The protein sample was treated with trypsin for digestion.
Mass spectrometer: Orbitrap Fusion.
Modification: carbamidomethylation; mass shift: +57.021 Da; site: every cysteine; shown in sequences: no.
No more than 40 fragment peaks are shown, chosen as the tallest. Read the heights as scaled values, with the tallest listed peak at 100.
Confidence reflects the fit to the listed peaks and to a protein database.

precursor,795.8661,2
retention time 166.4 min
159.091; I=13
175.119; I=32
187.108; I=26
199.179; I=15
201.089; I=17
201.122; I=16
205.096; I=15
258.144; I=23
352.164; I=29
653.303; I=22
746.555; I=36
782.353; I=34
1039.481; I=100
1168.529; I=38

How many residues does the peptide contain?
Number of residues: 14.

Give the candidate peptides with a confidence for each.
FGFAEGTVEMFAER
Reliability: 99%

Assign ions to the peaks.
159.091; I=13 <?>
175.119; I=32 <y1>
187.108; I=26 <?>
199.179; I=15 <?>
201.089; I=17 <?>
201.122; I=16 <internal-TV>
205.096; I=15 <b2>
258.144; I=23 <internal-GTV>
352.164; I=29 <b3>
653.303; I=22 <y5>
746.555; I=36 <?>
782.353; I=34 <y6>
1039.481; I=100 <y9>
1168.529; I=38 <y10>

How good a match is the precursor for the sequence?
Theoretical m/z = 795.8665, thus error = -0.5 ppm.

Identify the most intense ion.
m/z 1039.481 is identified as y9, representing the last 9 residues (GTVEMFAER), charge 1+.

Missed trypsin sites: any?
It has none.